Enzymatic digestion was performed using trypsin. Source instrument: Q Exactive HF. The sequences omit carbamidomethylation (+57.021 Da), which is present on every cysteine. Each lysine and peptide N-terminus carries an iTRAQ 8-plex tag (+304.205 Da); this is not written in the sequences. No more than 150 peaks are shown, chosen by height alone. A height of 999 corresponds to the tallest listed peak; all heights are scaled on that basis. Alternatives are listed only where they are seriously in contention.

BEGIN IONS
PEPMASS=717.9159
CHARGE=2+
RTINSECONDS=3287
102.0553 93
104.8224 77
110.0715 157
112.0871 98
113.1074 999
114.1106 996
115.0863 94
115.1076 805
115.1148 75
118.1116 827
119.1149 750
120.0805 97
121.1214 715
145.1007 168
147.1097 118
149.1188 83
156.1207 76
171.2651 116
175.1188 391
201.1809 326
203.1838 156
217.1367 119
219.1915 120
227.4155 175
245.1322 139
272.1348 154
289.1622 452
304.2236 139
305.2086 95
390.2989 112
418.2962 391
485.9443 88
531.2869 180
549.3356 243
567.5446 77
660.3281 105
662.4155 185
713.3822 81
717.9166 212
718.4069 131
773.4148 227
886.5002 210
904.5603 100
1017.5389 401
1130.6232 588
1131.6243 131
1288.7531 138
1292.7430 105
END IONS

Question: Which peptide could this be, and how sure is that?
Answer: LMLLELENR (confident, 99%)

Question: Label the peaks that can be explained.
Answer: 102.0553 Imm-E | 112.0871 Imm-R-NH3 | 113.1074 reporter ion | 114.1106 reporter ion | 115.1076 reporter ion | 115.1148 reporter ion | 118.1116 reporter ion | 119.1149 reporter ion | 121.1214 reporter ion | 175.1188 y1 | 217.1367 ML-CO internal | 245.1322 ML internal | 272.1348 y2-NH3 | 289.1622 y2 | 390.2989 a1 | 418.2962 b1 | 531.2869 y4 | 549.3356 b2 | 660.3281 y5 | 662.4155 b3 | 717.9166 precursor^2 | 773.4148 y6 | 886.5002 y7 | 1017.5389 y8

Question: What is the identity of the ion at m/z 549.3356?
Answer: mz=549.3356; ion=b2; description=the first 2 residues (LM), charge 1+

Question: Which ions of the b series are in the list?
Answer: b1, b2 and b3.

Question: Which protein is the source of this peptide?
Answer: Adenylate kinase 4, mitochondrial (AK4, A0A8C2QT98), residues 154 to 162.

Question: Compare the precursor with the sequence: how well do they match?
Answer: That is an error of -3.2 ppm, since the calculated m/z is 717.9182.